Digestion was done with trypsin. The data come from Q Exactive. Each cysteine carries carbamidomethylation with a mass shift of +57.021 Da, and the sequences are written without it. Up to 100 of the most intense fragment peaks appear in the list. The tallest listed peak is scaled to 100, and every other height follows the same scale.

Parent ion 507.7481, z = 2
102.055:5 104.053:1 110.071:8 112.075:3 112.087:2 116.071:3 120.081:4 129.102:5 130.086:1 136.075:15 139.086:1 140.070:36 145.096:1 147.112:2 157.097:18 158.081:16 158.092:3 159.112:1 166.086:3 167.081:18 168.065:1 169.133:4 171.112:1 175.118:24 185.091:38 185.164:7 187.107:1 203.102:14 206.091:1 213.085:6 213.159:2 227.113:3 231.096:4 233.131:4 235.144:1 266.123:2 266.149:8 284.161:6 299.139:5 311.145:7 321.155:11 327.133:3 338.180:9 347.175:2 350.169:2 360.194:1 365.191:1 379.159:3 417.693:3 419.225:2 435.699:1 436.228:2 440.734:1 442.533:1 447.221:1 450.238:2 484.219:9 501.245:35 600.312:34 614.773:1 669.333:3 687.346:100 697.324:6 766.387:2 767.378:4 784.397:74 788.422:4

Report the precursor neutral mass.
The value is 1013.482 Da, the product of (m/z − 1.00728) and 2.

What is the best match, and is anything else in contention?
ETPSVYYR [very strong, 99%]

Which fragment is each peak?
ion	m/z
a1	102.06
imm(R-NH3)	112.09
imm(Y)	136.08
int(PS-CO)	157.10
y1-NH3	158.09
int(SV-CO)	159.11
int(PS-H2O)	167.08
y1	175.12
int(PS)	185.09
int(SV)	187.11
a2	203.10
b2-H2O	213.09
b2	231.10
int(PSV-H2O)	266.15
int(PSV)	284.16
int(YY-CO)	299.14
y2-NH3	321.16
int(YY)	327.13
y2	338.18
int(SVY)	350.17
int(PSVY)	447.22
y3-NH3	484.22
y3	501.25
y4	600.31
y5-H2O	669.33
y5	687.35
y6-H2O	766.39
y6-NH3	767.38
y6	784.40

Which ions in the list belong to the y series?
y1, y2, y3, y4, y5 and y6.

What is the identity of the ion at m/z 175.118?
It is y1 at m/z 175.118: the last residue (R), charge 1+.

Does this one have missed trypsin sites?
Missed cleavages: none.

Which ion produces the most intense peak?
Peak m/z 687.346 -> y5: the last 5 residues (SVYYR), charge 1+.